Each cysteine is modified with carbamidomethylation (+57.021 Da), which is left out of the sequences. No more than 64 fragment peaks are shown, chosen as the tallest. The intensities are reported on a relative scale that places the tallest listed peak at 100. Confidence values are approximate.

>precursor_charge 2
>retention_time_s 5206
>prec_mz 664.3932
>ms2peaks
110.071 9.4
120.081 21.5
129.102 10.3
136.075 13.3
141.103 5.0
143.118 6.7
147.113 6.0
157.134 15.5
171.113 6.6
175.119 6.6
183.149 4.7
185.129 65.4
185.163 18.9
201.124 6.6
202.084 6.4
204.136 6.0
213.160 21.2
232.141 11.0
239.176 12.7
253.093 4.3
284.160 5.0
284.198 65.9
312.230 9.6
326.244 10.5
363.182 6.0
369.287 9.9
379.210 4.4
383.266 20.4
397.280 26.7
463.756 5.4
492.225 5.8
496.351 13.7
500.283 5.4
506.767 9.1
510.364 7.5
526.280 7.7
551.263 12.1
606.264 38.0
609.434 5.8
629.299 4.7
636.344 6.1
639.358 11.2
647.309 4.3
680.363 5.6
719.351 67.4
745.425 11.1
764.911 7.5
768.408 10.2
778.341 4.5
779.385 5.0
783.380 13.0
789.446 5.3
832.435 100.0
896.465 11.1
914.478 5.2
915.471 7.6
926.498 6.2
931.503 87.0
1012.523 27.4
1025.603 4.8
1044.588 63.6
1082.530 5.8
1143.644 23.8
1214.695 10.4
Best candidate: IAVLVLLNEMGR
P(correct): 0.99
Also possible: none
PTMs: none
Elemental formula: C59H106N16O16S
Monoisotopic mass: 1326.7693 Da
Backbone bonds with an ion: 11 of 11
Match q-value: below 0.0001
Species: Mus musculus
Precursor neutral mass: 1326.772 Da
Annotation:
internal AV-28	143.118
a2	157.134
internal AV	171.113
y1	175.119
b2	185.129
internal VL-28	185.163
internal VL	213.160
y2	232.141
b3	284.198
internal VLV	312.230
internal LVL	326.244
y3	363.182
a4	369.287
internal AVLV	383.266
b4	397.280
y4	492.225
b5	496.351
y5	606.264
b6	609.434
y6	719.351
y7	832.435
y8-17	914.478
y8	931.503
y9	1044.588
y11	1214.695

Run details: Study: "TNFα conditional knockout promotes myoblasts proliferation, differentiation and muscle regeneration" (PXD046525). The sample was prepared from Mus musculus. Experimental condition: material: primary myoblasts; genotype: floxed control (Tnf flox); time: 2 days differentiation; extract: nuclear protein fraction. Protease: trypsin. Acquisition: HCD on Orbitrap Exploris 480.